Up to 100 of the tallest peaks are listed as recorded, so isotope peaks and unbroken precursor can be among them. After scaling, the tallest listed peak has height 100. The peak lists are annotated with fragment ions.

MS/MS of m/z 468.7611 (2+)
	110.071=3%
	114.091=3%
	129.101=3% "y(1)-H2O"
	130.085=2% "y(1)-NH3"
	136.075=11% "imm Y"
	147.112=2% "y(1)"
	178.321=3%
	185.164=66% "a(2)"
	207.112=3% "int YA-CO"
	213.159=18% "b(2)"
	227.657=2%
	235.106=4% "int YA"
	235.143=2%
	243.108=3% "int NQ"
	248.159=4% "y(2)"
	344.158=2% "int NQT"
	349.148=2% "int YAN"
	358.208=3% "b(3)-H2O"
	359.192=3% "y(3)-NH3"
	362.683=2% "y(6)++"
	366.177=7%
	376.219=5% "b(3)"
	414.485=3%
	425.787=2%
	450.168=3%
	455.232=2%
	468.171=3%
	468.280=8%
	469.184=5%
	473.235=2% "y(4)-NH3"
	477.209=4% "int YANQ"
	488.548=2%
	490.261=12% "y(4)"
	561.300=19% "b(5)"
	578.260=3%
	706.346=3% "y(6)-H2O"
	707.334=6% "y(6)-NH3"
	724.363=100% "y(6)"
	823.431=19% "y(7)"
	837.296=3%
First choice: IVYANQTK, probability 0.99
Formula: C42H69N11O13; Calculated mass: 935.5076 Da; Precursor mass error: +0.0 ppm; Matched intensity: 85%; Observed mass: 935.508 Da; Order not shown by the fragments: none

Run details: Species in the dataset: Yarrowia lipolytica and Rhodotorula toruloides. Cryomilled cells lysed in SDS, reduced, NEM-alkylated, methanol-chloroform precipitated, UPS2 spiked, LysC/trypsin digested, medium-pH reverse-phase fractionated into 24 fractions; label-free DDA on nLC-1200 with Orbitrap Fusion Lumos, 90-min gradient. Conditions of this sample: strain: IFO0880; material: cells; method: label-free data-dependent acquisition, Orbitrap Fusion Lumos. Digested with trypsin. The fragmentation method was HCD.